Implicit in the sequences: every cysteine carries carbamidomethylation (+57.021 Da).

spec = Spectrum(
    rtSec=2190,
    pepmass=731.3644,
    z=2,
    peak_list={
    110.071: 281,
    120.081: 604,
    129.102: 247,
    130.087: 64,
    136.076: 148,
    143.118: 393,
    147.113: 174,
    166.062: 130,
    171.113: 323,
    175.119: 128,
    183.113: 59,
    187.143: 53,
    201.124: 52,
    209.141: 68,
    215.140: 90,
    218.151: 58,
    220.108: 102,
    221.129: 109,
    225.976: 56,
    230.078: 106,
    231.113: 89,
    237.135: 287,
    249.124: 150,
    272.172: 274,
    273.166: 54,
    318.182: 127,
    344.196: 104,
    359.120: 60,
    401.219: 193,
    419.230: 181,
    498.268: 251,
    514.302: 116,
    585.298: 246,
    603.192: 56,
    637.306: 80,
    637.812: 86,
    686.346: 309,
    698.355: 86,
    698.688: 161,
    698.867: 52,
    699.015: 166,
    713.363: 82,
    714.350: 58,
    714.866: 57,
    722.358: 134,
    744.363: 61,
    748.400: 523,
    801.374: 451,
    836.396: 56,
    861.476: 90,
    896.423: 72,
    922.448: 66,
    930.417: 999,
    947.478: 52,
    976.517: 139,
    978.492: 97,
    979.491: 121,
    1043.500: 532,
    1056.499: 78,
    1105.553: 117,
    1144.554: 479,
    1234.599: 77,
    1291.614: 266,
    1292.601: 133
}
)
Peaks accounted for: y1 at 175.12 | y2 at 272.17 | y3 at 401.22 | y4 at 498.27 | y5 at 585.30 | y6 at 686.35 | y7 at 801.37 | y8 at 930.42 | y9 at 1043.50 | y10 at 1144.55 | y11 at 1291.61 | b2 at 171.11 | b3 at 318.18 | b4 at 419.23 | y11-H2O²⁺ at 637.31 | b5-H2O at 514.30 | a2 at 143.12 | precursor-H2O²⁺ at 722.36 | internal TL-CO at 187.14 | internal TL at 215.14 | internal FT-CO at 221.13 | internal FT-H2O at 231.11 | internal FT at 249.12 | F immonium at 120.08 | y11-H2O²⁺+i at 637.81
Sequence: AVFTLEDTSPEPR, probability 99%
Molecular formula: C64H100N16O23 | Monoisotopic mass: 1460.7147 Da | Precursor error: -0.3 ppm | Cleavages seen: 11 of 12 | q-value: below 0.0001
Likely co-fragmented peptide: NDEEDIPEAYLR/2 at m/z 732.33, with b2 at 230.08 | b3 at 359.12 | b5 at 603.19 | y6 at 748.40 | y8 at 976.52 | y9 at 1105.55 | y10 at 1234.60

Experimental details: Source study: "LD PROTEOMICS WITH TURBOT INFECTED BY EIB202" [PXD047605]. Source species: Scophthalmus maximus. Proteolysis: trypsin. MS2 spectra: HCD, acquired on Q Exactive HF.